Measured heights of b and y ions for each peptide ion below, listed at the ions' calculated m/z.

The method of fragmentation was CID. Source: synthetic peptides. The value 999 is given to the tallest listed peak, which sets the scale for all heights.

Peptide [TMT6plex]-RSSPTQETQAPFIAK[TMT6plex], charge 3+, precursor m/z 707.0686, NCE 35
376.276  130 <y1>
402.763  140 <y5^2+>
438.281  30 <y6^2+>
443.751  30 <b6^2+>
447.313  350 <y2>
508.272  140 <b7^2+>
558.796  100 <b8^2+>
560.397  270 <y3>
622.825  599 <b9^2+>
658.344  849 <b10^2+>
758.436  20 <b5>
780.435  270 <y12^2+>
804.518  999 <y5>
823.951  10 <y13^2+>
836.946  210 <b13^2+>
872.465  100 <b14^2+>
875.555  170 <y6>
886.494  20 <b6>
1003.614  30 <y7>
1015.537  40 <b7>
1104.661  30 <y8>
1116.585  40 <b8>
1244.643  50 <b9>
1315.680  150 <b10>

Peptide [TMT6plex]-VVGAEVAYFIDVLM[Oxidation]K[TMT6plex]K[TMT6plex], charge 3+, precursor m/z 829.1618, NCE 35
329.239  250 <b1>
376.276  624 <y1>
428.307  375 <b2>
546.864  624 <y5^2+>
604.378  999 <y6^2+>
685.408  250 <b5>
733.534  500 <y2>
734.454  250 <y8^2+>
784.477  624 <b6>
815.986  125 <y9^2+>
851.504  125 <y10^2+>
855.514  500 <b7>
880.569  125 <y3>
901.039  250 <y11^2+>
965.560  125 <y12^2+>
1018.577  250 <b8>
1029.589  375 <y14^2+>
1055.605  250 <b15^2+>
1079.123  500 <y15^2+>
1165.646  874 <b9>
1393.756  250 <b11>

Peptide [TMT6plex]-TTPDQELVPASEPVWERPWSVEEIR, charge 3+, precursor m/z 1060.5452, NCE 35
331.218  60 <b1>
417.246  90 <y3>
432.266  190 <b2>
529.318  20 <b3>
546.288  30 <y4>
586.315  290 <y9^2+>
644.345  549 <b4>
645.357  190 <y5>
650.836  20 <y10^2+>
732.389  20 <y6>
743.875  30 <y11^2+>
772.404  110 <b5>
793.410  10 <y12^2+>
841.936  909 <y13^2+>
901.446  400 <b6>
906.457  40 <y14^2+>
918.468  30 <y7>
949.973  70 <y15^2+>
1014.531  270 <b7>
1015.521  380 <y8>
1034.018  719 <y17^2+>
1083.057  210 <b17^2+>
1113.599  579 <b8>
1131.584  30 <b18^2+>
1140.095  240 <y19^2+>
1171.622  70 <y9>
1204.616  150 <y20^2+>
1210.652  60 <b9>
1224.624  40 <b19^2+>
1268.645  879 <y21^2+>
1281.689  40 <b10>
1300.664  20 <y10>
1317.674  60 <b21^2+>
1326.159  110 <y22^2+>
1368.721  60 <b11>
1374.685  999 <y23^2+>
1382.195  280 <b22^2+>
1425.209  320 <y24^2+>
1446.716  649 <b23^2+>
1486.744  10 <y11>
1497.763  240 <b12>
1503.258  220 <b24^2+>
1682.865  40 <y13>
1693.885  40 <b14>